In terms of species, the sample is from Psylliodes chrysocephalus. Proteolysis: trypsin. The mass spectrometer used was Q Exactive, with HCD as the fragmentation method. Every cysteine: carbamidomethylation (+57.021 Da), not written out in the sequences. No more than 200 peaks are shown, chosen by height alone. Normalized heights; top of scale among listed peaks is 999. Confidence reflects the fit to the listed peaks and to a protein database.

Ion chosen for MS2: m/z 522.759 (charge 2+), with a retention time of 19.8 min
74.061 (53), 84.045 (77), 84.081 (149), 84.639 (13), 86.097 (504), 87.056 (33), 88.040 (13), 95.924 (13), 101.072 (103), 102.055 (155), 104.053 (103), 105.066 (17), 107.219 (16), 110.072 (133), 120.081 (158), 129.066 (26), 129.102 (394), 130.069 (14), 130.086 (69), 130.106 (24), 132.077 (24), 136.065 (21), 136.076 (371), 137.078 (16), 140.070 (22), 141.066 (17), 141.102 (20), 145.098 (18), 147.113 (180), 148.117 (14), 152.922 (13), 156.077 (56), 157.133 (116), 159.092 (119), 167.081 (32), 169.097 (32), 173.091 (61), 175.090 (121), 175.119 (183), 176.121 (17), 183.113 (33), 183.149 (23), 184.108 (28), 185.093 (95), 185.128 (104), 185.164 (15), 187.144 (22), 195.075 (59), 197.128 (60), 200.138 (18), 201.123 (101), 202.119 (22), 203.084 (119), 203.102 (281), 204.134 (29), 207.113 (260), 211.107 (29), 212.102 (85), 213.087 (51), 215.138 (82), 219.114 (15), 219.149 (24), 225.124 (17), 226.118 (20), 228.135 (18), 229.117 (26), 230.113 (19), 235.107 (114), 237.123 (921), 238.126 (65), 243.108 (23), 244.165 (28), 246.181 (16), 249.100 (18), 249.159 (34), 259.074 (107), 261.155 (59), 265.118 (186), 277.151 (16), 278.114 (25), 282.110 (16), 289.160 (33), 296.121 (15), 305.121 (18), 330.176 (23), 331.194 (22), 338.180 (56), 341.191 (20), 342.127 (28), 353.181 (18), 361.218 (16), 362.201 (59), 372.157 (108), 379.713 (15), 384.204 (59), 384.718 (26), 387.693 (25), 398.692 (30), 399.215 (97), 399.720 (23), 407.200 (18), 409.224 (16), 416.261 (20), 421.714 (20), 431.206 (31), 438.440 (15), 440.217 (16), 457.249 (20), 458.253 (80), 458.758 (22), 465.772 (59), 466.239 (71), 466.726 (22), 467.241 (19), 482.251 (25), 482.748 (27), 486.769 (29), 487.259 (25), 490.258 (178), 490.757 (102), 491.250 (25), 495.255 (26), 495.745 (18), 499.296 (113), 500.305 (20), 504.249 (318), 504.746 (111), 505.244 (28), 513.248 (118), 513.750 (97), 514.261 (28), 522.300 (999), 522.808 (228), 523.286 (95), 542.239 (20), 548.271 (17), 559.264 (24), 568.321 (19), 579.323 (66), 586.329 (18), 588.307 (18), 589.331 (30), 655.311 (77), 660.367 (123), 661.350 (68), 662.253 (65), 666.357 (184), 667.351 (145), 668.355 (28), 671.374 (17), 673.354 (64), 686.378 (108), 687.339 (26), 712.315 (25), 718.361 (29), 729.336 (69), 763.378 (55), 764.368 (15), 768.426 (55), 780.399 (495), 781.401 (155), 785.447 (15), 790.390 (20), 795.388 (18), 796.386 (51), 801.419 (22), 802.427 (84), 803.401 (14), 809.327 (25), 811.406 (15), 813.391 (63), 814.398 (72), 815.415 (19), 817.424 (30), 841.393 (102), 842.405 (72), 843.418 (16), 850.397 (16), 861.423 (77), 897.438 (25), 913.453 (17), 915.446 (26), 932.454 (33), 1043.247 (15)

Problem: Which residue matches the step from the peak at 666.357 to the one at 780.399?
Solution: The residue matching the gap of 114.042 is asparagine (N), residue mass 114.043.

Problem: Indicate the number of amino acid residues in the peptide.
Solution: Number of residues: 8.

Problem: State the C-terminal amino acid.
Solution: R, arginine.

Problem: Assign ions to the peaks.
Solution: 175.119 y1 +R; 338.180 y2 +Y; 466.239 y3 +Q; 579.323 y4 +L; 666.357 y5 +S; 780.399 y6 +N; 265.118 b2 +TY; 763.378 y6-NH3; 74.061 a1; 237.123 a2; 84.045 immonium Q-NH3; 86.097 immonium L/I; 87.056 immonium N; 101.072 immonium Q; 136.076 immonium Y; 137.078 immonium Y iso1; 176.121 y1 iso1; 238.126 a2 iso1; 467.241 y3 iso1; 781.401 y6 iso1

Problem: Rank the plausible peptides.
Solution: TYNSLQYR (99%)

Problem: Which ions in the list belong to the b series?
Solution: b2.

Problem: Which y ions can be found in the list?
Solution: y1, y2, y3, y4, y5 and y6.

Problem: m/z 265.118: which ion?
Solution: Peak m/z 265.118 -> b2: the first 2 residues (TY), charge 1+.